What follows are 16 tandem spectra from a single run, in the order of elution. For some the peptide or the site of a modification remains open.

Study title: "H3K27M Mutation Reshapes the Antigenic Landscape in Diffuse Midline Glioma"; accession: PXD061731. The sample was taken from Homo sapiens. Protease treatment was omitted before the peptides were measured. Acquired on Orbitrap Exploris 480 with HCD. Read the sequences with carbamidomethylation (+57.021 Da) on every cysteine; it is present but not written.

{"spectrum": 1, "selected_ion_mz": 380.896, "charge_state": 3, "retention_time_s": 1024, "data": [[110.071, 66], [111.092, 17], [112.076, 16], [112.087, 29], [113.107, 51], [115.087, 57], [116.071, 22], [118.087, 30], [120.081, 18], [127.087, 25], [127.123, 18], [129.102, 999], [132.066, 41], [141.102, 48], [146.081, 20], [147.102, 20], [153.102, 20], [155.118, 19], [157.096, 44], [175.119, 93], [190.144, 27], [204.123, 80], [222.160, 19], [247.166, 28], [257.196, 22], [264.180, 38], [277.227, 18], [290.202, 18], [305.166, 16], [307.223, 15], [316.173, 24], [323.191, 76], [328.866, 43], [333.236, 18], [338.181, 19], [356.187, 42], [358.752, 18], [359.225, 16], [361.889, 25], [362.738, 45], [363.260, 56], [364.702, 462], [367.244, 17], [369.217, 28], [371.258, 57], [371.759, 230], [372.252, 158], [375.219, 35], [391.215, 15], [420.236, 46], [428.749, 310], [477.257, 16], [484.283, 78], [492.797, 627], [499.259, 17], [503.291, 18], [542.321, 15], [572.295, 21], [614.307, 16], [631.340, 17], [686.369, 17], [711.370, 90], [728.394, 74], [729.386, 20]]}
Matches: {"GVKKPHRYR": "99%"}
Calculated mass: 1139.6676 Da | Bond coverage: 7 of 8
Ions assigned: 110.071 = Imm-H | 112.087 = Imm-R-17 | 129.102 = a2 | 157.096 = b2 | 175.119 = y1 | 257.196 = a3 | 316.173 = y4(2+) | 328.866 = y7(3+) | 338.181 = y2 | 356.187 = y5-17(2+) | 361.889 = y8(3+) | 364.702 = y5(2+) | 375.219 = prec-17(3+) | 420.236 = y6-17(2+) | 428.749 = y6(2+) | 477.257 = y3-17 | 484.283 = y7-17(2+) | 492.797 = y7(2+) | 542.321 = y8(2+) | 614.307 = y4-17 | 631.340 = y4 | 711.370 = y5-17 | 728.394 = y5

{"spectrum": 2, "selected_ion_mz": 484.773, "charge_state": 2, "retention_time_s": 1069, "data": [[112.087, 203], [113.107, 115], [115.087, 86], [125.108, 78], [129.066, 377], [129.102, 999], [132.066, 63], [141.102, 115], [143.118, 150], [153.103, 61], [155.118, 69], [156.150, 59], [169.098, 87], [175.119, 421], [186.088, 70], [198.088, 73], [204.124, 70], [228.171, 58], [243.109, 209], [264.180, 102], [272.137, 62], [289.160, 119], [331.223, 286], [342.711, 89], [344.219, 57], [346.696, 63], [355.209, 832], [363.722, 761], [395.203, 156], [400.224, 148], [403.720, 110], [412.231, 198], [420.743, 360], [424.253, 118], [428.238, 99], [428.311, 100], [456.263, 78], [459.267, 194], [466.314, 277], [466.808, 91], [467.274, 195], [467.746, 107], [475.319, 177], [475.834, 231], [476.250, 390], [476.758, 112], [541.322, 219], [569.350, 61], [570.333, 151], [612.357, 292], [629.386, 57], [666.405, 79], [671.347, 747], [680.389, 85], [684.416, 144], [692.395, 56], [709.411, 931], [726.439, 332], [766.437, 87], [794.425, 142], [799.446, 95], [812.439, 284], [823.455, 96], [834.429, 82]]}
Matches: {"GANPALRNR": "95%"}
Calculated mass: 967.5312 Da | Bond coverage: 6 of 8 | Protein match: CAP-Gly domain-containing linker protein 3 (CLIP3, Q96DZ5)
Ions assigned: 112.087 = Imm-R-17 | 129.066 = b2 | 141.102 = internal PA-28 | 169.098 = internal PA | 175.119 = y1 | 186.088 = internal AN | 243.109 = b3 | 272.137 = y2-17 | 289.160 = y2 | 355.209 = y6-17(2+) | 363.722 = y6(2+) | 412.231 = y7-17(2+) | 420.743 = y7(2+) | 428.238 = y3-17 | 456.263 = y8(2+) | 541.322 = y4-17 | 612.357 = y5-17 | 629.386 = y5 | 680.389 = b7 | 709.411 = y6-17 | 726.439 = y6 | 766.437 = a8 | 794.425 = b8 | 823.455 = y7-17

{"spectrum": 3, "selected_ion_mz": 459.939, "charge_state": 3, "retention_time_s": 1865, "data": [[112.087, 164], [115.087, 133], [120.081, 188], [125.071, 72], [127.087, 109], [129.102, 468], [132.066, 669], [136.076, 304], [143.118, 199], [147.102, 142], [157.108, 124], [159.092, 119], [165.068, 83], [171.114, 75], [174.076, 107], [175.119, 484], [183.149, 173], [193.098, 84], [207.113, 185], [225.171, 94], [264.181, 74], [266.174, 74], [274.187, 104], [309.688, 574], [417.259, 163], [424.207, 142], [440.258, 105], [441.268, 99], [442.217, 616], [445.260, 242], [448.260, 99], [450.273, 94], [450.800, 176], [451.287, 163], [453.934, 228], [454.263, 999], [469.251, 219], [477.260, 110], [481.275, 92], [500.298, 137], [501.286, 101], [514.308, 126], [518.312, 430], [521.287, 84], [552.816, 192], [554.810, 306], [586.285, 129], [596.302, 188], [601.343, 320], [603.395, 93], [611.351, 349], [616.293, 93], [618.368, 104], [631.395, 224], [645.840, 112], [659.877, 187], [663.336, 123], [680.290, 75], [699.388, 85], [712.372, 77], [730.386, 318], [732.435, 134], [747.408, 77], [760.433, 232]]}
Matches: {"RIFTIESTRVR": "99%"}
Calculated mass: 1376.7888 Da | Bond coverage: 9 of 10 | Protein match: Cytoplasmic dynein 1 heavy chain 1 (DYNC1H1, Q14204)
Ions assigned: 112.087 = Imm-R-17 | 120.081 = Imm-F | 127.087 = b2-17(2+) | 157.108 = y1-18 | 175.119 = y1 | 266.174 = y4(2+) | 274.187 = y2 | 309.688 = y5(2+) | 417.259 = b3 | 453.934 = prec-18(3+) | 454.263 = prec-17(3+) | 481.275 = y8(2+) | 500.298 = b4-18 | 501.286 = b4-17 | 514.308 = y4-17 | 518.312 = b4 | 552.816 = b9(2+) | 554.810 = y9(2+) | 601.343 = y5-17 | 603.395 = a5 | 611.351 = y10(2+) | 618.368 = y5 | 631.395 = b5 | 730.386 = y6-17 | 747.408 = y6 | 760.433 = b6

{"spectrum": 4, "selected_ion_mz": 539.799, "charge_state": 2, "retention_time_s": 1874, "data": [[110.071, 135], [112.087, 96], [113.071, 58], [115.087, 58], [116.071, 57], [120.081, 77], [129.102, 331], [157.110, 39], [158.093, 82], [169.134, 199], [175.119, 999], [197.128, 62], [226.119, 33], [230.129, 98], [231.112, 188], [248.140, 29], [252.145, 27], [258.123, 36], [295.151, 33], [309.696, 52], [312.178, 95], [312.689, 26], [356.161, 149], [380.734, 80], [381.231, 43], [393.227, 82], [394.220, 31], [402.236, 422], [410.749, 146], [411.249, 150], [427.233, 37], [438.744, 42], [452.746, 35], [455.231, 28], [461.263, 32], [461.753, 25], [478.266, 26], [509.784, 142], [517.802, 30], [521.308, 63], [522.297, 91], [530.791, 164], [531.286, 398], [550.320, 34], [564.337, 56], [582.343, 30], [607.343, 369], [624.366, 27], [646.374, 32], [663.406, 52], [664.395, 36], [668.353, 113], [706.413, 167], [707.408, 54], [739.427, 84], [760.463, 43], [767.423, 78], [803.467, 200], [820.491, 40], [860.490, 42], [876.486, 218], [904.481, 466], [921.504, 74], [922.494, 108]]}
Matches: {"[-17.0265]-QFPVGRVHR": "99%"}
Calculated mass: 1077.5832 Da | Bond coverage: 6 of 8
Ions assigned: 110.071 = Imm-H | 112.087 = Imm-R-17 | 120.081 = Imm-F | 157.110 = y1-18 | 158.093 = y1-17 | 169.134 = internal PV-28 | 175.119 = y1 | 197.128 = internal PV | 231.112 = a2 | 295.151 = y2-17 | 312.178 = y2 | 312.689 = y5(2+) | 356.161 = b3 | 394.220 = y3-17 | 402.236 = y7-17(2+) | 410.749 = y7(2+) | 411.249 = y3 | 427.233 = a4 | 452.746 = b8(2+) | 455.231 = b4 | 530.791 = prec-18(2+) | 531.286 = prec-17(2+) | 550.320 = y4-17 | 607.343 = y5-17 | 624.366 = y5 | 668.353 = b6 | 706.413 = y6-17 | 739.427 = a7 | 767.423 = b7 | 803.467 = y7-17 | 820.491 = y7 | 876.486 = a8 | 904.481 = b8

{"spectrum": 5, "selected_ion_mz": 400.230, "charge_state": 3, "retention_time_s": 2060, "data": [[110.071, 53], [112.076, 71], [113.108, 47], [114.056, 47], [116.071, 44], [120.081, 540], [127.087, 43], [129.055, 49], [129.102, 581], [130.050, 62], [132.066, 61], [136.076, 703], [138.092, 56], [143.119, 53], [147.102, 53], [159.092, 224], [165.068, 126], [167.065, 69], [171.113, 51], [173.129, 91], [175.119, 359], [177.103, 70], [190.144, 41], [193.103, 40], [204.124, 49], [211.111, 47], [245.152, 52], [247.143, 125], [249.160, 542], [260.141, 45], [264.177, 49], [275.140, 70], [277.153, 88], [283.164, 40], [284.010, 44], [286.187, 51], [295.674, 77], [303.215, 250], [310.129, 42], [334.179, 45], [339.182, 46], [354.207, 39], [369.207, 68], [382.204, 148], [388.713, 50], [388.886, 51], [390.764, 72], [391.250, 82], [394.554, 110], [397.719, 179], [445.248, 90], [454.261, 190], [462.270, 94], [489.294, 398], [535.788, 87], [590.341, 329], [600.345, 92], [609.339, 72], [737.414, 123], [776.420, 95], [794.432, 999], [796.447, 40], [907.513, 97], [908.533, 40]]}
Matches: {"KYIGFTWKR": "99%"}
Calculated mass: 1197.6659 Da | Bond coverage: 8 of 8 | Protein match: Intraflagellar transport protein 57 homolog (IFT57, Q9NWB7)
Ions assigned: 120.081 = Imm-F | 136.076 = Imm-Y | 143.119 = internal IG-28 | 159.092 = Imm-W | 171.113 = internal IG | 175.119 = y1 | 245.152 = y3(2+) | 249.160 = internal YI-28 | 275.140 = b2-17 | 277.153 = internal YI | 286.187 = y2-17 | 295.674 = y4(2+) | 303.215 = y2 | 369.207 = y5(2+) | 388.713 = y6-18(2+) | 394.554 = prec-17(3+) | 397.719 = y6(2+) | 445.248 = b4-17 | 454.261 = y7(2+) | 462.270 = b4 | 489.294 = y3 | 535.788 = y8(2+) | 590.341 = y4 | 609.339 = b5 | 737.414 = y5 | 776.420 = y6-18 | 794.432 = y6 | 907.513 = y7

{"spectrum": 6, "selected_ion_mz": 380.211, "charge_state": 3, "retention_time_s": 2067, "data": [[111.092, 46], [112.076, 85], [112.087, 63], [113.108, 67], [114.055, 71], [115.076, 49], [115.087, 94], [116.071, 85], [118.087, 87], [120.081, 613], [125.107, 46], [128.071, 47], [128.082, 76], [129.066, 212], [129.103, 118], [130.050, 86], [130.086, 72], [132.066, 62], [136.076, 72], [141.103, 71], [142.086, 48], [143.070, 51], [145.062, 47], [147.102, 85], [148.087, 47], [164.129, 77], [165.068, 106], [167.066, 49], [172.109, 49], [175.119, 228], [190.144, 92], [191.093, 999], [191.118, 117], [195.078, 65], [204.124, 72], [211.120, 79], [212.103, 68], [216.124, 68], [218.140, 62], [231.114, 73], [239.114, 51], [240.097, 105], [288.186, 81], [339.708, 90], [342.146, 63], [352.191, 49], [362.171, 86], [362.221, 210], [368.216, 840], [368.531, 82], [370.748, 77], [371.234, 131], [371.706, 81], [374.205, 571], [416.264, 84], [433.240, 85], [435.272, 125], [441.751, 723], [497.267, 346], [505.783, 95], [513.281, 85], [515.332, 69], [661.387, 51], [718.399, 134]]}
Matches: {"QQFGSRFLR": "99%"}
Calculated mass: 1137.6043 Da | Bond coverage: 6 of 8 | Protein match: tRNA N(3)-cytidine methyltransferase METTL2A (METTL2A, Q96IZ6)
Ions assigned: 112.087 = Imm-R-17 | 120.081 = Imm-F | 145.062 = internal GS | 175.119 = y1 | 218.140 = y3(2+) | 239.114 = b2-18 | 240.097 = b2-17 | 339.708 = y5(2+) | 368.216 = y6(2+) | 374.205 = prec-18(3+) | 433.240 = y7-17(2+) | 435.272 = y3 | 441.751 = y7(2+) | 497.267 = y8-17(2+) | 505.783 = y8(2+) | 718.399 = y6-17

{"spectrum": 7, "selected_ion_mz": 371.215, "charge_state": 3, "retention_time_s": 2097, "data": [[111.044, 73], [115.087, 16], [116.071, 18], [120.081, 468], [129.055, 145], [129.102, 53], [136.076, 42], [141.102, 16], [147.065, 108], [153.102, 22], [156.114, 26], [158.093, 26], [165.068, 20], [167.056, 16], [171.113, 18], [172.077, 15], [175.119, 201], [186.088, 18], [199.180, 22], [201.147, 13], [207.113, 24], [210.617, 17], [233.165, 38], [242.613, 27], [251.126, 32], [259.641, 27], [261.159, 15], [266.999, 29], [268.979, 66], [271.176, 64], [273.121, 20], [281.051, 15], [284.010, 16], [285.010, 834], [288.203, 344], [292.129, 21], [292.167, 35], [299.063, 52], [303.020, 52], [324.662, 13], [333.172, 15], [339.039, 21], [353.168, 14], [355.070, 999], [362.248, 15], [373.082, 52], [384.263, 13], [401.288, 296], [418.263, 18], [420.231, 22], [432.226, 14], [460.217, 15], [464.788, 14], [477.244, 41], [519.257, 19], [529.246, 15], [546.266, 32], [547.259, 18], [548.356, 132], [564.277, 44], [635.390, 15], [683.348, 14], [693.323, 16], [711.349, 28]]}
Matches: {"KYQGSFILR": "99%"}
Calculated mass: 1110.6186 Da | Bond coverage: 7 of 8 | Protein match: Nondiscriminating glutamyl-tRNA synthetase EARS2, mitochondrial (EARS2, Q5JPH6)
Ions assigned: 120.081 = Imm-F | 136.076 = Imm-Y | 158.093 = y1-17 | 175.119 = y1 | 201.147 = y3(2+) | 210.617 = b3(2+) | 271.176 = y2-17 | 273.121 = internal QGS | 288.203 = y2 | 292.129 = internal GSF | 292.167 = b2 | 384.263 = y3-17 | 401.288 = y3 | 420.231 = b3 | 460.217 = b4-17 | 477.244 = b4 | 546.266 = b5-18 | 547.259 = b5-17 | 548.356 = y4 | 564.277 = b5 | 635.390 = y5 | 683.348 = a6 | 711.349 = b6

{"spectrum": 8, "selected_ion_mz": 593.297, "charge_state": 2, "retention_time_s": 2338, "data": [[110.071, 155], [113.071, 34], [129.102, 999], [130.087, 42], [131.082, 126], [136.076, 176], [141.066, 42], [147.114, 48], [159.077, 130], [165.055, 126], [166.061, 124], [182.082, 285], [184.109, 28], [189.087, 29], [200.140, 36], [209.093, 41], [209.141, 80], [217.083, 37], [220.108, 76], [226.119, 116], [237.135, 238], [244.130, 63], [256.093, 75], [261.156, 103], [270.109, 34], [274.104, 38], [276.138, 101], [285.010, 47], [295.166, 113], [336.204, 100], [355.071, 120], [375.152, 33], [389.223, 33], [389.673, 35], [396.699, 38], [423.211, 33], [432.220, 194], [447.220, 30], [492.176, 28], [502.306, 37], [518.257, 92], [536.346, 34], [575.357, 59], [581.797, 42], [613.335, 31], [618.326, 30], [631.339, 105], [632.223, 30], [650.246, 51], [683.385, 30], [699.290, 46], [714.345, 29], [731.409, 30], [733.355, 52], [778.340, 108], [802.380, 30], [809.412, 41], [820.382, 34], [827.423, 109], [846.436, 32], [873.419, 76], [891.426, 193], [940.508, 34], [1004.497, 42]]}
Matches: {"ASDTQM[+15.9949]KLLY": "99%"}
Calculated mass: 1184.5747 Da | Bond coverage: 8 of 9 | Protein match: Transcription factor HES-5 (HES5, Q5TA89)
Ions assigned: 131.082 = a2 | 136.076 = Imm-Y | 141.066 = b2-18 | 159.077 = b2 | 182.082 = y1 | 256.093 = b3-18 | 274.104 = b3 | 295.166 = y2 | 375.152 = b4 | 389.223 = internal M[+15.9949]KL | 389.673 = b7(2+) | 492.176 = internal DTQM[+15.9949] | 502.306 = internal M[+15.9949]KLL | 536.346 = y4 | 650.246 = b6 | 683.385 = y5 | 714.345 = b7-64 | 778.340 = b7 | 827.423 = b8-64 | 873.419 = b8-18 | 891.426 = b8 | 940.508 = b9-64

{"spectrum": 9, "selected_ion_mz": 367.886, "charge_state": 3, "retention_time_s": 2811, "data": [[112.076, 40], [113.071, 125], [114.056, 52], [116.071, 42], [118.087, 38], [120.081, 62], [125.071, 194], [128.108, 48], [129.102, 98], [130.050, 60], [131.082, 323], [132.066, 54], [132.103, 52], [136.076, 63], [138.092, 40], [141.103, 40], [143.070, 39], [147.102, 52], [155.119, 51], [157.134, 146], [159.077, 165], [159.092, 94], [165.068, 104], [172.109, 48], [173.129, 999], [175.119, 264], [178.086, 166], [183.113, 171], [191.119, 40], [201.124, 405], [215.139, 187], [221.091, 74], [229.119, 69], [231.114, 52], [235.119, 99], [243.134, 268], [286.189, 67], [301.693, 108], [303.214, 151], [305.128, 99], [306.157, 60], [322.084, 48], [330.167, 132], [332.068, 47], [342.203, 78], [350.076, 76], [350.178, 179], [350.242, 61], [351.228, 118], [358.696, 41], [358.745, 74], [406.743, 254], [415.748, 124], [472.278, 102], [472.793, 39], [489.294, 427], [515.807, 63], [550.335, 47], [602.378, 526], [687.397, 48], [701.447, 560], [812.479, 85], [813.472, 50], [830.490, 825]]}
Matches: {"ASIEVLWKR": "99%"}
Calculated mass: 1100.6342 Da | Bond coverage: 8 of 8 | Protein match: Putative KRAB domain-containing protein ZNF788 (ZNF788P, Q6ZQV5)
Ions assigned: 131.082 = a2 | 159.077 = b2 | 159.092 = Imm-W | 173.129 = internal SI-28 | 175.119 = y1 | 183.113 = internal SI-18 | 201.124 = internal SI | 215.139 = internal IE-28 | 229.119 = internal EV | 243.134 = internal IE | 286.189 = y2-17 | 301.693 = y4(2+) | 303.214 = y2 | 330.167 = internal SIE | 342.203 = internal IEV | 351.228 = y5(2+) | 406.743 = y6-18(2+) | 415.748 = y6(2+) | 489.294 = y3 | 515.807 = y8(2+) | 602.378 = y4 | 701.447 = y5 | 812.479 = y6-18 | 830.490 = y6

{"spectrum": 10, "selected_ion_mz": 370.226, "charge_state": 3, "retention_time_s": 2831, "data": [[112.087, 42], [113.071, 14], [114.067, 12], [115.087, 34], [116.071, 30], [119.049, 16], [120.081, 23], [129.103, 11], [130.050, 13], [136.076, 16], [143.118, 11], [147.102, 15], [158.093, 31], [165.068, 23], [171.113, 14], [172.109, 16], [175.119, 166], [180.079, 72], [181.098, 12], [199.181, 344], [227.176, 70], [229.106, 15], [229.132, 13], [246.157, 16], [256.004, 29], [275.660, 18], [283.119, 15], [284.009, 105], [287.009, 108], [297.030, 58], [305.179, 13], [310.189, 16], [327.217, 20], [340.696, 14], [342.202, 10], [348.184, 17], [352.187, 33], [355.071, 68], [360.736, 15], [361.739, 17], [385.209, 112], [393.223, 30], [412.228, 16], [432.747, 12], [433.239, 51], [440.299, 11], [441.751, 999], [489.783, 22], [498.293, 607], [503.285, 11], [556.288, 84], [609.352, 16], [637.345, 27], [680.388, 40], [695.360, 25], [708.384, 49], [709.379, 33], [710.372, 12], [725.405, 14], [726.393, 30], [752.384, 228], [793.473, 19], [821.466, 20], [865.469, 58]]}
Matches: {"IILGRYFAR": "98%"}
Calculated mass: 1107.6553 Da | Bond coverage: 7 of 8 | Protein match: Cell adhesion molecule 1 (CADM1, Q9BY67)
Ions assigned: 112.087 = Imm-R-17 | 120.081 = Imm-F | 136.076 = Imm-Y | 143.118 = internal LG-28 | 158.093 = y1-17 | 171.113 = internal LG | 175.119 = y1 | 199.181 = a2 | 227.176 = b2 | 229.132 = y2-17 | 246.157 = y2 | 327.217 = internal LGR | 348.184 = y5-17(2+) | 385.209 = y6(2+) | 393.223 = y3 | 433.239 = y7-17(2+) | 440.299 = internal ILGR | 441.751 = y7(2+) | 489.783 = y8-17(2+) | 498.293 = y8(2+) | 556.288 = y4 | 695.360 = y5-17 | 752.384 = y6-17 | 865.469 = y7-17

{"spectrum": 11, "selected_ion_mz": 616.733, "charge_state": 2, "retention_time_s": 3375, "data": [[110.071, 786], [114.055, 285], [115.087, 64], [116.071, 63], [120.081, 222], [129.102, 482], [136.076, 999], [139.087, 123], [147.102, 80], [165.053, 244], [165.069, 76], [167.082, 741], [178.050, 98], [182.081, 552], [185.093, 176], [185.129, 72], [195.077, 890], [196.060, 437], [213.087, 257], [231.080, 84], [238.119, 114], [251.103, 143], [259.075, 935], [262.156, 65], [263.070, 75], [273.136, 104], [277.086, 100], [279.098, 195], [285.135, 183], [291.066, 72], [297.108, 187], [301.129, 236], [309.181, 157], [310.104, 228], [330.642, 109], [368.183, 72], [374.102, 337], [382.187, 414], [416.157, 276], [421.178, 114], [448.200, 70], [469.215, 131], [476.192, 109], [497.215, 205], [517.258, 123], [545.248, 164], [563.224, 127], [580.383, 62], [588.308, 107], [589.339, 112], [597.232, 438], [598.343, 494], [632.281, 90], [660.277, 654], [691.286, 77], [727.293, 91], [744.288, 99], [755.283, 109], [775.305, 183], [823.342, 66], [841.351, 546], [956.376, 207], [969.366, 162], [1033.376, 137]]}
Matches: {"EM[+15.9949]DPFHYDY": "99%"}
Calculated mass: 1231.4492 Da | Bond coverage: 6 of 8 | Protein match: FXYD domain-containing ion transport regulator 6 (FXYD6, Q9H0Q3)
Ions assigned: 110.071 = Imm-H | 120.081 = Imm-F | 136.076 = Imm-Y | 182.081 = y1 | 213.087 = b2-64 | 259.075 = b2-18 | 277.086 = b2 | 279.098 = y2-18 | 297.108 = y2 | 374.102 = b3-18 | 382.187 = internal PFH | 416.157 = internal HYD | 421.178 = y6(2+) | 448.200 = internal FHY | 497.215 = internal DPFH | 545.248 = internal PFHY | 563.224 = internal FHYD | 597.232 = y4 | 660.277 = internal PFHYD | 744.288 = y5 | 755.283 = b6-18 | 823.342 = y6-18 | 841.351 = y6 | 956.376 = y7 | 1033.376 = b8-18

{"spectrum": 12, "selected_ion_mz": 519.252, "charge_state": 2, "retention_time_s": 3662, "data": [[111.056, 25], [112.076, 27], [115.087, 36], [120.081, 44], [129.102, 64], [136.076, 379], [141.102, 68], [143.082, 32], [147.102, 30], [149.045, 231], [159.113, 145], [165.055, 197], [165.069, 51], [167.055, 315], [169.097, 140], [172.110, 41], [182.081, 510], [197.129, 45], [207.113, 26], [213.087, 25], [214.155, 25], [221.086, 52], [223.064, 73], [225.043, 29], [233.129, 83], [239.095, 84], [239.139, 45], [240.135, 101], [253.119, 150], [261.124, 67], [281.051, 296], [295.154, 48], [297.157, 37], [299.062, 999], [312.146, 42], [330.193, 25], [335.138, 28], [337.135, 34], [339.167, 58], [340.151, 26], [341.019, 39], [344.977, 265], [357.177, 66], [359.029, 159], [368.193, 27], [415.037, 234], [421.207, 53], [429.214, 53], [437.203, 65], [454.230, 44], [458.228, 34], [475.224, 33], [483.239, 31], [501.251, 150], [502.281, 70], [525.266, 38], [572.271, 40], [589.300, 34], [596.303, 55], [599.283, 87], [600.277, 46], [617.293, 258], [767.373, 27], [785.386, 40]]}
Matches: {"QLDPYPAAY": "99%"}
Calculated mass: 1036.4866 Da | Bond coverage: 5 of 8 | Protein match: Transcription factor SOX-21 (SOX21, Q9Y651)
Ions assigned: 136.076 = Imm-Y | 182.081 = y1 | 214.155 = a2 | 240.135 = internal PAA | 253.119 = y2 | 339.167 = b3-18 | 340.151 = b3-17 | 357.177 = b3 | 421.207 = y4 | 429.214 = internal PYPA | 437.203 = b4-17 | 454.230 = b4 | 589.300 = a5 | 599.283 = b5-18 | 617.293 = b5 | 767.373 = b7-18 | 785.386 = b7

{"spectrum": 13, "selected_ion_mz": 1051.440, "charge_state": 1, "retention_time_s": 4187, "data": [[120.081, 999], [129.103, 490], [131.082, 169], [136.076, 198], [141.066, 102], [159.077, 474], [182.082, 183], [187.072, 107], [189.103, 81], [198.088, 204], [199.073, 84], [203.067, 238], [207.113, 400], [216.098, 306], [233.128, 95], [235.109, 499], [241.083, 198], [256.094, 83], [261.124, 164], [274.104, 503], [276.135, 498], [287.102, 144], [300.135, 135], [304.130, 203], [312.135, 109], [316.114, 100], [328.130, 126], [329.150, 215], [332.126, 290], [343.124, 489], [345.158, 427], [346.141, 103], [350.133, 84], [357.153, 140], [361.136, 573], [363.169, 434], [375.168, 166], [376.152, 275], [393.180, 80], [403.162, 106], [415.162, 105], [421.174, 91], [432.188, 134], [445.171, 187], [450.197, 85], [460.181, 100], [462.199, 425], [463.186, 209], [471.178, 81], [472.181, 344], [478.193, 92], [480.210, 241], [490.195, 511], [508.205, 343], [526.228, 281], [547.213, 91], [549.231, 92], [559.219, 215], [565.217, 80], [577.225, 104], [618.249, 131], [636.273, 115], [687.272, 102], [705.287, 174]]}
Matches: {"SADSFQSFY": "99%"}
Calculated mass: 1050.4294 Da | Bond coverage: 6 of 8 | Protein match: Syntaxin-binding protein 1 (STXBP1, P61764)
Ions assigned: 120.081 = Imm-F | 131.082 = a2 | 136.076 = Imm-Y | 159.077 = b2 | 182.082 = y1 | 274.104 = b3 | 329.150 = y2 | 332.126 = internal DSF-18 | 343.124 = b4-18 | 345.158 = internal SFQ-18 | 350.133 = internal DSF | 361.136 = b4 | 363.169 = internal SFQ | 421.174 = internal ADSF | 450.197 = internal SFQS | 478.193 = internal DSFQ | 480.210 = a5 | 490.195 = b5-18 | 508.205 = b5 | 526.228 = y4-18 | 618.249 = b6-18 | 705.287 = b7-18

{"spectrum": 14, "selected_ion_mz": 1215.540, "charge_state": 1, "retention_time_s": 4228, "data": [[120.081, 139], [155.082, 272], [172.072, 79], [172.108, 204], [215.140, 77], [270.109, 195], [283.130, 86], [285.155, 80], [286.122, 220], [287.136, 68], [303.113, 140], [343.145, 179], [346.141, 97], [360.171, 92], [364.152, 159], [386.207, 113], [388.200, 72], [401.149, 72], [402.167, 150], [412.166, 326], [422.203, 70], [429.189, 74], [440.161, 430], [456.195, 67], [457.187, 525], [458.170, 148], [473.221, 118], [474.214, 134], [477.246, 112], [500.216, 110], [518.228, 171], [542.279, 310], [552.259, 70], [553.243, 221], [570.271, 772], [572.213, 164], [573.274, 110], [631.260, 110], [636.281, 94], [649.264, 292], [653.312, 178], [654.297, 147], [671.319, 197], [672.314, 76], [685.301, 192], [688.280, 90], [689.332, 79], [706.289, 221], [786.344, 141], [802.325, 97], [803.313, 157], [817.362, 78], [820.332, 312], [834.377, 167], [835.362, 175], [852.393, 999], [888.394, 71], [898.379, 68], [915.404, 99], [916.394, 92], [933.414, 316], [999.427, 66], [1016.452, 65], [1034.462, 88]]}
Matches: {"FTDPGMGNLTY": "99%"}
Calculated mass: 1214.5278 Da | Bond coverage: 7 of 10 | Protein match: Low-density lipoprotein receptor-related protein 4 (LRP4, O75096)
Ions assigned: 120.081 = Imm-F | 270.109 = internal DPG | 283.130 = y2 | 285.155 = internal GNL | 286.122 = internal PGM | 303.113 = internal MGN | 343.145 = internal PGMG | 364.152 = b3 | 386.207 = internal GNLT | 401.149 = internal DPGM | 457.187 = internal PGMGN | 500.216 = b5-18 | 518.228 = b5 | 570.271 = internal PGMGNL | 631.260 = b6-18 | 649.264 = b6 | 688.280 = b7-18 | 706.289 = b7 | 802.325 = b8-18 | 803.313 = b8-17 | 820.332 = b8 | 834.377 = y8-18 | 835.362 = y8-17 | 852.393 = y8 | 915.404 = b9-18 | 916.394 = b9-17 | 933.414 = b9 | 1016.452 = b10-18 | 1034.462 = b10

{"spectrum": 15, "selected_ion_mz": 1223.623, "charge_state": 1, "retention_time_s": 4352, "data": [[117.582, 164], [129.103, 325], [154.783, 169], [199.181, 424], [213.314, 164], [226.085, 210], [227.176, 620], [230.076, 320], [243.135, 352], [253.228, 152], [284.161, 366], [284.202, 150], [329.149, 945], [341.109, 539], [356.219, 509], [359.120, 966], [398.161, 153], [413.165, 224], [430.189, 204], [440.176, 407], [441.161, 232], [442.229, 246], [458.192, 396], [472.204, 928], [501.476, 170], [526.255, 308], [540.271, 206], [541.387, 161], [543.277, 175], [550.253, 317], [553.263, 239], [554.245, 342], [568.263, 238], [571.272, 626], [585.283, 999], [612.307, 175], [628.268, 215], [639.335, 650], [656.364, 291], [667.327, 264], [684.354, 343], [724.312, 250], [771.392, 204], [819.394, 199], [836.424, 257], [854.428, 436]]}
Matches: {"LLENDVSTLGY": "98%"}
Calculated mass: 1222.6081 Da | Bond coverage: 5 of 10 | Protein match: E3 ubiquitin-protein ligase HUWE1 (HUWE1, Q7Z6Z7)
Ions assigned: 199.181 = a2 | 227.176 = b2 | 329.149 = internal NDV | 341.109 = internal END-18 | 356.219 = b3 | 359.120 = internal END | 458.192 = internal ENDV | 472.204 = internal LEND | 540.271 = y5 | 568.263 = b5-17 | 585.283 = b5 | 639.335 = y6 | 656.364 = a6 | 667.327 = b6-17 | 684.354 = b6 | 771.392 = b7 | 854.428 = b8-18

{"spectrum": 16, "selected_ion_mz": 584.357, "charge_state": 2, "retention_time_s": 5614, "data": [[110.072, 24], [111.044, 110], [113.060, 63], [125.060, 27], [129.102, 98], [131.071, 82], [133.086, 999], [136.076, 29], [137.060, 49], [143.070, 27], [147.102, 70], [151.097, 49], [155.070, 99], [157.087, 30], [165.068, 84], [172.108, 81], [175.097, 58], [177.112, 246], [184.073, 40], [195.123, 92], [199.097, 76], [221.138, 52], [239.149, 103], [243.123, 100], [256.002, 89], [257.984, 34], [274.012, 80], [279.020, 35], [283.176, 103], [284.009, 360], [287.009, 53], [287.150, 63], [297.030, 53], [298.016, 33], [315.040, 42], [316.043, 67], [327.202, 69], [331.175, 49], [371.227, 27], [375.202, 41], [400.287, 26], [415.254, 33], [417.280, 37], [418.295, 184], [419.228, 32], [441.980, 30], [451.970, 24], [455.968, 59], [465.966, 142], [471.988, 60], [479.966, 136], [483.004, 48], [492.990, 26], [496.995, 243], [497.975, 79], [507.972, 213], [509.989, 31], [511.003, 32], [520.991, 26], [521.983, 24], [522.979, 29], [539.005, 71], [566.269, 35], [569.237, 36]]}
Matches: no peptide assigned